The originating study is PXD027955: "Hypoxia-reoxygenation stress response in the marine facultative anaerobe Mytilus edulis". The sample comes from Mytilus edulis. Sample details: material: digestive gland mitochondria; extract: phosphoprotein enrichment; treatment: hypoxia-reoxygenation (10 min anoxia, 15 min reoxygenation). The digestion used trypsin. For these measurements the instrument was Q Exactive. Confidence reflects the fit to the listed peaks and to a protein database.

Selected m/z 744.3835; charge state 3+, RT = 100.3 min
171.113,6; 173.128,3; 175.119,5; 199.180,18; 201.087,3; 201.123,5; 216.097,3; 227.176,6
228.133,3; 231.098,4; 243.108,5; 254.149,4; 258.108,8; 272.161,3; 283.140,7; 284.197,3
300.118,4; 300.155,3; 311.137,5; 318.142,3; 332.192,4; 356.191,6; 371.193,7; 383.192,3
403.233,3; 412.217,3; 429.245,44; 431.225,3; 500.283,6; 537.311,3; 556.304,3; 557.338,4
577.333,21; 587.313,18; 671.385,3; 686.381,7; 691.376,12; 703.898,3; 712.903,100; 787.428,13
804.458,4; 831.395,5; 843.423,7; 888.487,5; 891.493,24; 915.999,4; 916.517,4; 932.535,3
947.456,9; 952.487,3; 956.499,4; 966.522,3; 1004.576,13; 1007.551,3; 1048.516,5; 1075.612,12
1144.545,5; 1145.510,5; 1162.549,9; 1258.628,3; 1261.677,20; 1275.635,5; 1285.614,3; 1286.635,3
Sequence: AVTESINQLINTC(+57.02)TVSAPGQK (99%)
Chemical formula: C93H159N27O34S
Calculated mass: 2230.1263 Da
Mass error: +1.0 ppm
Explained intensity: 32%
Protein's organism: Mytilus edulis
Residues whose order the peaks leave open: A1-V2, E4-Q8, G19-K21
Peak identities: 171.113 -> b2 | 254.149 -> b3-18 | 272.161 -> b3 | 283.140 -> internal-PGQ | 332.192 -> y3 | 356.191 -> internal-INQ | 383.192 -> b4-18 | 412.217 -> y4-17 | 429.245 -> y4 | 500.283 -> y5 | 587.313 -> y6 | 686.381 -> y7 | 787.428 -> y8 | 843.423 -> b8 | 947.456 -> y9 | 956.499 -> b9 | 1048.516 -> y10 | 1144.545 -> y11-18 | 1162.549 -> y11 | 1275.635 -> y12